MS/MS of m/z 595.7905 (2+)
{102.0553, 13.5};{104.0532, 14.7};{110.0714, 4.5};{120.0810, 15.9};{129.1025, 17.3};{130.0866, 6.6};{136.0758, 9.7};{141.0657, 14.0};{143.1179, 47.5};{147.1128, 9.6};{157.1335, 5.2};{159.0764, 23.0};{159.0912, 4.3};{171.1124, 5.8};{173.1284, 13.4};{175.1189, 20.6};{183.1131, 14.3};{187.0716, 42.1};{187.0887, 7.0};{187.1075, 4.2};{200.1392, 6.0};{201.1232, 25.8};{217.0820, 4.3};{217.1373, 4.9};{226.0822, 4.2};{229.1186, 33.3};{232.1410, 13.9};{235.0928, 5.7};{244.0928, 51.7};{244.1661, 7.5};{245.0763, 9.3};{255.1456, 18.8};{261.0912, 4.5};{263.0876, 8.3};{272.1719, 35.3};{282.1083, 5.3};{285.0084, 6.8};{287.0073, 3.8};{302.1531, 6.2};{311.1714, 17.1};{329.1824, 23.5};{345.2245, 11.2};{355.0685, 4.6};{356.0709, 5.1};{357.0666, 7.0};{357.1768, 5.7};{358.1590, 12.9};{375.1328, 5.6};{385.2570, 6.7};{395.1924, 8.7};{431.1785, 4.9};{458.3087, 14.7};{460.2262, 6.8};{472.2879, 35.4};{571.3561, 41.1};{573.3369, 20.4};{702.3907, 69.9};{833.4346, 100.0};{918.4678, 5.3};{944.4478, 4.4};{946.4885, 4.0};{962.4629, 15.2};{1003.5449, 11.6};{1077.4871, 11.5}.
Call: LDEMEDILGR - 99%
Modified residues: none
Molecular formula: C49H83N13O19S
Calculated monoisotopic mass: 1189.5649 Da
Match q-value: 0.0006
Protein match: Fibrinogen gamma chain (fgg, A0A1S3RF10)
Specificity: one end was not made by the enzyme
Order taken from the database: M4-E5
Identified fragments: 102.0553 [immonium E], 104.0532 [immonium M], 175.1189 [y1], 201.1232 [a2], 229.1186 [b2], 232.1410 [y2], 345.2245 [y3], 358.1590 [b3], 458.3087 [y4], 573.3369 [y5], 944.4478 [y8-H2O], 962.4629 [y8], 1077.4871 [y9]

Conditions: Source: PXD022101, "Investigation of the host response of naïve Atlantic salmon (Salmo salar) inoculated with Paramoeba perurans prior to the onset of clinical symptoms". Organism of origin: Salmo salar. The sample: material: blood serum. enzyme=trypsin. Instrument: Q Exactive (fragmentation by HCD).